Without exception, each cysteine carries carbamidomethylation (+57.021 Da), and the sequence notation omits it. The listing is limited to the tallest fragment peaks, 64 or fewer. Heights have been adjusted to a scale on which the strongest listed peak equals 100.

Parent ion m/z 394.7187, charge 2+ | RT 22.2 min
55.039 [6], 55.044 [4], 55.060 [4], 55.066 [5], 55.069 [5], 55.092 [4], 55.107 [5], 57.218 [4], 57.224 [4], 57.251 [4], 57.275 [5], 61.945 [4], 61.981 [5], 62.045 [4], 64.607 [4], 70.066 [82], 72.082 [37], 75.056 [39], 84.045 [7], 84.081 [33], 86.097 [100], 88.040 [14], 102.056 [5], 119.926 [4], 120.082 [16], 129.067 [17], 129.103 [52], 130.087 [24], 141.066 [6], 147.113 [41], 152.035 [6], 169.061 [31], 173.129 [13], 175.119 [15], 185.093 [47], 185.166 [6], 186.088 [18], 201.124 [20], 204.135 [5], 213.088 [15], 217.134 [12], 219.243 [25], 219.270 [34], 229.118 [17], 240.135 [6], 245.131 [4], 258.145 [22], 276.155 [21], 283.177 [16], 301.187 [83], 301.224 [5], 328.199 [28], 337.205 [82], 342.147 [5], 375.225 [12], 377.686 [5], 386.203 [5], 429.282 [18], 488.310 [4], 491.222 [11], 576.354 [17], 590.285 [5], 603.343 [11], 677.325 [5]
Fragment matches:
70.066	Imm-P
84.081	Imm-K-NH3
88.040	a1
120.082	Imm-F
129.103	y1-H2O
130.087	y1-NH3
147.113	y1
185.093	a2
204.135	y2
213.088	b2
283.177	y3-H2O
301.187	y3
337.205	y6++
342.147	b3-H2O
386.203	p-NH3++
429.282	y4
576.354	y5
Rank 1: DPFKPGK
Match confidence: 0.99
PTMs: none; Monoisotopic mass: 787.4228 Da; Precursor error: +0.0 ppm; Intensity explained: 47%; Bonds covered: 6 of 6; Source protein: Glutamine synthetase 1, mitochondrial (Gs1, P20477); Location: 123-129; Organism: Drosophila melanogaster; Precursor neutral mass: 787.423 Da; Stretches of unproven order: none

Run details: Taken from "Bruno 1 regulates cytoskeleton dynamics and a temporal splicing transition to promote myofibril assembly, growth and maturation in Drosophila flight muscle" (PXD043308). The sample originates from Drosophila melanogaster. Sample details: material: flight muscle. Peptides were produced with trypsin as the protease. The fragmentation method was HCD, and the measurements were made on Q Exactive HF.